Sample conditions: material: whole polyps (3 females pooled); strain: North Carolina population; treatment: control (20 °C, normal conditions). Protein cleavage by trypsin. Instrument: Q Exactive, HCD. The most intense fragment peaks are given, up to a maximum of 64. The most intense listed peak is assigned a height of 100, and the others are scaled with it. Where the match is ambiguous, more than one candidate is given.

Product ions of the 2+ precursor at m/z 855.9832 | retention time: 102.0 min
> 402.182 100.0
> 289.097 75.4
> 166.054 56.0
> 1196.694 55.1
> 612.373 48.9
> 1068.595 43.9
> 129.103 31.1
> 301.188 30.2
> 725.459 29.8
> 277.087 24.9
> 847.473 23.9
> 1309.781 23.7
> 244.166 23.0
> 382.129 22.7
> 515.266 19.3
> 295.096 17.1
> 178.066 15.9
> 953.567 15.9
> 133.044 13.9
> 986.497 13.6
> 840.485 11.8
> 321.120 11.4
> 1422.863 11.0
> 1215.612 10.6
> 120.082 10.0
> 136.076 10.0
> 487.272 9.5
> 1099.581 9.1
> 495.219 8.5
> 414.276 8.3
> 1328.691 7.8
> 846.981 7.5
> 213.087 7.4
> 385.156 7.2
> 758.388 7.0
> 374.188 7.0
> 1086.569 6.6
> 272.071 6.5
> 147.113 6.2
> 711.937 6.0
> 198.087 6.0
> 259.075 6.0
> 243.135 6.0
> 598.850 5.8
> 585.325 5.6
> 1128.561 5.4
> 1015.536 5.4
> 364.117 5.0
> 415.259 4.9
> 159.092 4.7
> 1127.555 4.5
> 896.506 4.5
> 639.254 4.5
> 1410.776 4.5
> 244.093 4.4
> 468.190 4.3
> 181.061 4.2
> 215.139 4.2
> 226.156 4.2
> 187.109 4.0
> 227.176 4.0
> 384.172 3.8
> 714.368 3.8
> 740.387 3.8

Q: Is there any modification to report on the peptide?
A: Yes, report carbamidomethylation on C1.

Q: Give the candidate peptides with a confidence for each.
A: C[+57.0215]QLIKDLDIPTLGPK
Confidence: confident

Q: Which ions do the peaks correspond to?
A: b3 402.182, b2 289.097, y11 1196.694, y6 612.373, y10 1068.595, y1-H2O 129.103, y3 301.188, y7 725.459, precursor-NH3^2 847.473, y12 1309.781, y2 244.166, b4 515.266, y9 953.567, a1 133.044, b8 986.497, y8 840.485, y13 1422.863, a4 487.272, b9 1099.581, y4 414.276, precursor-H2O^2 846.981, b3-NH3 385.156, b6 758.388, a3 374.188, b2-NH3 272.071, y1 147.113, y13^2 711.937, y11^2 598.850, b12 1410.776, int TL 215.139, y2-H2O 226.156, int LI 227.176, b3-H2O 384.172
Likely co-fragmented peptide: VKEELDSTLAELSEM[+15.9949] (2+, m/z 855.42): y1 166.054, y2 295.096, y3 382.129, b6 714.368, b9 1015.536, b10 1086.569, b11 1215.612, b12 1328.691